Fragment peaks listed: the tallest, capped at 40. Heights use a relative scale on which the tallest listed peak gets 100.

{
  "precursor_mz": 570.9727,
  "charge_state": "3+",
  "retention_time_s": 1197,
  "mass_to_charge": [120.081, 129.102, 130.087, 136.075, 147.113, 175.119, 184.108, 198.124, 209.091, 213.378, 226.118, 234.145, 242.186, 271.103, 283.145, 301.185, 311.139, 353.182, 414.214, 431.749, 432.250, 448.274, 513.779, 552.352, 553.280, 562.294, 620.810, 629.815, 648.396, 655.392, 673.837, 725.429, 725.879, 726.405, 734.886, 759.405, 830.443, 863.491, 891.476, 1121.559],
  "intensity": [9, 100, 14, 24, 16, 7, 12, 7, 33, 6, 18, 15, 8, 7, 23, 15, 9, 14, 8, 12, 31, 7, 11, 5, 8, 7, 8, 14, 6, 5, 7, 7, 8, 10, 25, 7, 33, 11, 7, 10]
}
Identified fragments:
* 129.102 = y1-H2O
* 734.886 = y13(2+)
* 226.118 = b2-NH3
* 147.113 = y1
* 234.145 = y2
* 629.815 = y11(2+)
* 130.087 = y1-NH3
* 1121.559 = y10
* 620.810 = y11-H2O(2+)
* 725.879 = y13-H2O(2+)
* 448.274 = y4
* 673.837 = b12-H2O(2+)
* 891.476 = y8
* 648.396 = y6
Proposed sequence: NKPIHTEQDTVTLSK [near certain]
Elemental formula: C73H123N21O26
Precursor error: +0.9 ppm
Matched intensity: 44%
Bond coverage: 8 of 14
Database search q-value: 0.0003
Order not shown by the fragments: N1-K2, P3-I4, T6-E7, Q8-D9, T10-V11, T12-L13

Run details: This sample is of Maribacter sp. MAR_2009_72 origin. Experimental condition: strain: MAR_2009_72 (DSM 29384); material: cells; medium: HaHa_100V with 0.3 g/L casamino acids; treatment: galactose; dose: 2 g/L; time: harvest at OD600 0.25. The protease here was trypsin. Instrument and fragmentation method: Q Exactive HF, HCD.